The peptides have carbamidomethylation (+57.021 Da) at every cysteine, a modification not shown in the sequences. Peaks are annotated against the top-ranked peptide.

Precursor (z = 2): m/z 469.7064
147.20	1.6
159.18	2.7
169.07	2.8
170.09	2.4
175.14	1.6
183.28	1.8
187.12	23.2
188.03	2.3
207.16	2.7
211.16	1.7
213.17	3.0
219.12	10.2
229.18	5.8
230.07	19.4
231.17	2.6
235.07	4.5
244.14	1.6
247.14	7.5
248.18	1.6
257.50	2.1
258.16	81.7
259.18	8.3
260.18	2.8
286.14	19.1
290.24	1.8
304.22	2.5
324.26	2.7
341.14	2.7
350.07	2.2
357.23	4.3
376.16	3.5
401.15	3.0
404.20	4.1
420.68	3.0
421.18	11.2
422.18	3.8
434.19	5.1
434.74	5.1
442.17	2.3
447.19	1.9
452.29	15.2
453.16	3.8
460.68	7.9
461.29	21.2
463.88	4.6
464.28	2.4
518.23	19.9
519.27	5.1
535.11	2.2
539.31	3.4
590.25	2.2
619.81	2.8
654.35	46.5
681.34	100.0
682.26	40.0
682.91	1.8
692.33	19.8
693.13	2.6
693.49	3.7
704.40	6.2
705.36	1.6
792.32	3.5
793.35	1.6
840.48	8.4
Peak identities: 175.14 [y1 +R]; 290.24 [y2 +D]; 404.20 [y3 +N]; 518.23 [y4 +N]; 681.34 [y5 +Y]; 258.16 [b2 +AW]; 421.18 [b3 +Y]; 535.11 [b4 +N]; 230.07 [a2]; 159.18 [immonium W]; 422.18 [b3 13C]; 519.27 [y4 13C]; 682.26 [y5 13C]
Shortlist:
* AWYNNDR [confident]
Mods: none
Formula: C41H55N13O13
Monoisotopic mass: 937.4042 Da
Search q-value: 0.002
Organism: Prymnesium parvum

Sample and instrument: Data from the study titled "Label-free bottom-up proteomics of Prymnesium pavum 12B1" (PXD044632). organism=Prymnesium parvum. Peptides were generated by digestion with trypsin. Spectra from Orbitrap Fusion, fragmentation method CID. Fragment masses are of low resolution, good to about 0.5 m/z.